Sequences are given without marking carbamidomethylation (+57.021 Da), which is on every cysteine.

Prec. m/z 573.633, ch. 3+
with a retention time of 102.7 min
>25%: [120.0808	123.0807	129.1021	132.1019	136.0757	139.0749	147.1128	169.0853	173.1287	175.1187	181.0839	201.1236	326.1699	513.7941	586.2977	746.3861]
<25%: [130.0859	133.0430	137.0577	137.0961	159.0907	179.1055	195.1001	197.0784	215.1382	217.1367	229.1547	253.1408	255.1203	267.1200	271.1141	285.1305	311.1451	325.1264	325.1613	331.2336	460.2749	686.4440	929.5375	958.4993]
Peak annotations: 147.1128 y1 +K, 331.2336 y3 +AI, 460.2749 y4 +E, 686.4440 y6 +LL, 929.5375 y8 +NE, 513.7941 y9 2+ +P, 129.1021 y1-H2O, 130.0859 y1-NH3, 326.1699 internal-DLP, 136.0757 imm Y
Proposed peptide: YTEADLPNELLEAIK, good
Modifications: none; Cleavages seen: 6 of 14; Taxon: Giardia intestinalis; Neutral mass: 1717.877 Da

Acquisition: The sample was sourced from Giardia lamblia ATCC 50803. Sample conditions: material: trophozoite cells; medium: TYI-S-33; strain: WB-C6; genotype: parental, metronidazole sensitive. Proteins were proteolysed with trypsin. Data were collected with HCD fragmentation on Q Exactive Plus.